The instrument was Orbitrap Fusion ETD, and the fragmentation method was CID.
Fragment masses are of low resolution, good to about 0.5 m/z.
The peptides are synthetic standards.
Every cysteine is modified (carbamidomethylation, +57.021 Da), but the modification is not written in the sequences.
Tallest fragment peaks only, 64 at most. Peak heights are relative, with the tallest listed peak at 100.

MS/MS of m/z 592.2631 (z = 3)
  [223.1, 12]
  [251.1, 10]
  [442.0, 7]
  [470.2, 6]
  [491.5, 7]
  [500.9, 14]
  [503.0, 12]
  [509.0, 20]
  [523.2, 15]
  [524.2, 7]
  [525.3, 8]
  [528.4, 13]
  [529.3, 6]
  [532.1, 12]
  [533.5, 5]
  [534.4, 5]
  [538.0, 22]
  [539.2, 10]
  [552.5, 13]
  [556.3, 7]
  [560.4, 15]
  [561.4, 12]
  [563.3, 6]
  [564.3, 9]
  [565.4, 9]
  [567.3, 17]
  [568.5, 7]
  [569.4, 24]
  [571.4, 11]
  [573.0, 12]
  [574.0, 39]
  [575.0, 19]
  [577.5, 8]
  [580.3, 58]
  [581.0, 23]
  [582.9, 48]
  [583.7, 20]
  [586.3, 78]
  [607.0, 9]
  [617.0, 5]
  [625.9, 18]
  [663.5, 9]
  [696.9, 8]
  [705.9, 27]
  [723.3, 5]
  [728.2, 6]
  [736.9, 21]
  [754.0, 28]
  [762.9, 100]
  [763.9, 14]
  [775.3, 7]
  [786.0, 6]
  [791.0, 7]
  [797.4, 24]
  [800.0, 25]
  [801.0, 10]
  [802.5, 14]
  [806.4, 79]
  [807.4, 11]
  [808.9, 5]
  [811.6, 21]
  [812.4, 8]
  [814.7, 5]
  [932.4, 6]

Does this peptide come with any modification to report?
No modification to report.

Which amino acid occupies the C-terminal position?
Residue: glycine (G).

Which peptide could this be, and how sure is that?
YSNCLHYHERTHTG [almost certain]

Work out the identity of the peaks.
762.9 y12++, 806.4 y13++, 586.3 p-H2O+++, 705.9 y11++, 800.0 b12++, 569.4 y9++, 625.9 y10++, 500.9 y8++, 223.1 a2, 571.4 y5, 251.1 b2, 696.9 y11-H2O++, 525.3 b4, 791.0 b12-H2O++, 775.3 b6

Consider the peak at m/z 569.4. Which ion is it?
m/z 569.4 is identified as y9++, representing the last 9 residues (HYHERTHTG), charge 2+.